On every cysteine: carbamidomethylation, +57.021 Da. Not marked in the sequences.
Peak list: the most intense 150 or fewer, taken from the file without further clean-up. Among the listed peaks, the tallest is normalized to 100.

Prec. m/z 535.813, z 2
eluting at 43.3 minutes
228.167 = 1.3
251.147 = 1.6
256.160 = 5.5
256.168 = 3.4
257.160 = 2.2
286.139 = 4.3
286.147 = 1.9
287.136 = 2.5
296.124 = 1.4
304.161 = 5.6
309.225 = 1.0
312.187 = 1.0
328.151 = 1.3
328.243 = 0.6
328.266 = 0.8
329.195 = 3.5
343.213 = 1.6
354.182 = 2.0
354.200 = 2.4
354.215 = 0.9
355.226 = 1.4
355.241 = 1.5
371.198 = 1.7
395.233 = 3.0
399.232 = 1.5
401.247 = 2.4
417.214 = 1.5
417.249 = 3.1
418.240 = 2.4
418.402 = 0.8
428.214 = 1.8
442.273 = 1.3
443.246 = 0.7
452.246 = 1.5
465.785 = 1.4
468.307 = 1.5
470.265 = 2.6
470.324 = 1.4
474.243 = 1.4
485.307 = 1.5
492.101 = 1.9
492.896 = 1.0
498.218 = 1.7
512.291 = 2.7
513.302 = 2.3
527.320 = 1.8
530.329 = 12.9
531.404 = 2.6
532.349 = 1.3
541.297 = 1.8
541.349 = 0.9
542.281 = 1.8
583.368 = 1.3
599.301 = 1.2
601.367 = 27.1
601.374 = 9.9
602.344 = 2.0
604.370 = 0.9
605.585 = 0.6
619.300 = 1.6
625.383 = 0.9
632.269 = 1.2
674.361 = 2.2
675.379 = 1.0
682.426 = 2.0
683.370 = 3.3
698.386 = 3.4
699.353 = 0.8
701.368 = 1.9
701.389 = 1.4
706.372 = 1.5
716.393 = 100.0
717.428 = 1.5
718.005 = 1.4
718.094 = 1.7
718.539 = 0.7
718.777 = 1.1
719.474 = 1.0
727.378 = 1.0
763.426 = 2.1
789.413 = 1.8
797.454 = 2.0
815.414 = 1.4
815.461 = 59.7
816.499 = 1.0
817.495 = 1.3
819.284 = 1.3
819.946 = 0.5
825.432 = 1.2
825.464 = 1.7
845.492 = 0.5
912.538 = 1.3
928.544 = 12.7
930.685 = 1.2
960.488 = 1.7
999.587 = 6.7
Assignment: AALVDALLER - 0.99
Modified residues: none
Elemental formula: C47H83N13O15
Theoretical neutral mass: 1069.6132 Da
Matched intensity: 67%
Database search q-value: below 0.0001
Labelled peaks: 716.393 [y6], 815.461 [y7], 601.367 [y5], 530.329 [y4], 928.544 [y8], 999.587 [y9], 304.161 [y2], 286.139 [int VDA], 698.386 [y6-H2O], 256.168 [b3], 417.249 [y3], 470.265 [b5], 287.136 [y2-NH3], 513.302 [y4-NH3], 797.454 [y7-H2O], 286.147 [y2-H2O], 541.297 [b6], 452.246 [b5-H2O], 399.232 [y3-H2O], 228.167 [a3]

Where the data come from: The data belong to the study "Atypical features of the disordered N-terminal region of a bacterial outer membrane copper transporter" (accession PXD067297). The sample comes from Caulobacter vibrioides NA1000. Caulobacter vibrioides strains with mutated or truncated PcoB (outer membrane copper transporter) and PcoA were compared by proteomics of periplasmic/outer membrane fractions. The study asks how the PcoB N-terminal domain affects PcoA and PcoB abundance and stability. Sample details: strain: NA1000; medium: PYE. The protease here was trypsin. Instrument of acquisition: timsTOF Pro.